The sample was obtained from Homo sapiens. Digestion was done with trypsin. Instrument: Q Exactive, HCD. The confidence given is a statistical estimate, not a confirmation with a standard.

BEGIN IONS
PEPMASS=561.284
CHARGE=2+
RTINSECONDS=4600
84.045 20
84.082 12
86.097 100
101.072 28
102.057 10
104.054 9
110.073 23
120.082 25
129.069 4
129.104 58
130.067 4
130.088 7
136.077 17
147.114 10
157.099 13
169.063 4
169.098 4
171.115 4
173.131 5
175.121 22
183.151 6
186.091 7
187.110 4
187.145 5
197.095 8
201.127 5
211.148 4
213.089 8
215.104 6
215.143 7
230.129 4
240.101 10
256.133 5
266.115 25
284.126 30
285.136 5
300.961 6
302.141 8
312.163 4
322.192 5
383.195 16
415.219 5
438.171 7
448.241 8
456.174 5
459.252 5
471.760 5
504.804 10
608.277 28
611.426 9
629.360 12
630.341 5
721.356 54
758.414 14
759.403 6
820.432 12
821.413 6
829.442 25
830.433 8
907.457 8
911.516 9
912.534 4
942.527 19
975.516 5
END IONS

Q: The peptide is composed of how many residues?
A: 9 amino acid residues.

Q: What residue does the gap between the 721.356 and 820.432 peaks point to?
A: Observed 99.076, residue mass 99.068, matched to valine (V).

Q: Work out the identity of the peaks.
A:
y(1) +R: 175.121
y(3) +C[Carbamidomethyl]L: 448.241
y(4) +C[Carbamidomethyl]: 608.277
y(5) +L: 721.356
y(6) +V: 820.432
y(7) +S: 907.457
b(2) +[Acetyl]-AT: 215.104
b(3) +S: 302.141
b(2)-H2O: 197.095
b(3)-H2O: 284.126
b(4)-H2O: 383.195
a(2): 187.110
immonium L/I: 86.097

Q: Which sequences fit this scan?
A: [Acetyl]-ATSVLC[Carbamidomethyl]C[Carbamidomethyl]LR
P(correct): 0.99

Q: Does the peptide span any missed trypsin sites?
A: Missed cleavages: none.

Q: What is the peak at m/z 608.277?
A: The ion observed at m/z 608.277 is y(4). It represents the last 4 residues (CCLR), charge 1+.

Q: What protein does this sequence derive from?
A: SPRY domain-containing protein 7 (SPRYD7, Q5W111), residues 2 to 10.